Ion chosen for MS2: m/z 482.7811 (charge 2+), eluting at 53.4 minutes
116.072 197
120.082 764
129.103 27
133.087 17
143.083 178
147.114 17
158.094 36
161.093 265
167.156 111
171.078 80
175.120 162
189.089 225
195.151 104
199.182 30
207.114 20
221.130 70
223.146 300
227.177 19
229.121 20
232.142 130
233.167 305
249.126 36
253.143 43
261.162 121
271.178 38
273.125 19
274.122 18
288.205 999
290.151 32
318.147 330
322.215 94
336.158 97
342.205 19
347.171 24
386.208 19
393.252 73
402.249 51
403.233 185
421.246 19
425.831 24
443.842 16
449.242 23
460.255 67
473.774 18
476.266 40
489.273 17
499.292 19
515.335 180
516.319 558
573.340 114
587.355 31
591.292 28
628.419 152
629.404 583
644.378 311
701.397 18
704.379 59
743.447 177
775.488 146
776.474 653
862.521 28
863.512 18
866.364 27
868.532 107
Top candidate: TSFLLN(deam)LR
Certainty: very strong
Other contenders: nothing close
Mods: deamidation on N6
Chemical formula: C44H73N11O13
Calculated monoisotopic mass: 963.5389 Da
Error: +9.0 ppm
Share of listed intensity explained: 65%
Backbone bonds with an ion: 7 of 7
Source protein: Unconventional myosin-Ic (MYO1C, O00159)
Protein's organism: Homo sapiens
Neutral mass: 963.548 Da
Stretches of unproven order: none
Ion assignments:
- 120.08: immonium F
- 158.09: y1-NH3
- 161.09: a2
- 171.08: b2-H2O
- 175.12: y1
- 189.09: b2
- 199.18: int LL-CO
- 227.18: int LL
- 229.12: int LN(deam)
- 233.17: int FL-CO
- 261.16: int FL
- 271.18: y2-NH3
- 288.21: y2
- 318.15: b3-H2O
- 336.16: b3
- 342.21: int LLN(deam)
- 386.21: y3-NH3
- 403.23: y3
- 421.25: a4
- 449.24: b4
- 473.77: prec-H2O^2+
- 489.27: int FLLN(deam)
- 499.29: y4-NH3
- 516.32: y4
- 629.40: y5
- 776.47: y6
- 863.51: y7

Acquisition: The material is from Homo sapiens. Cleavage enzyme: trypsin. Precursors were fragmented using HCD.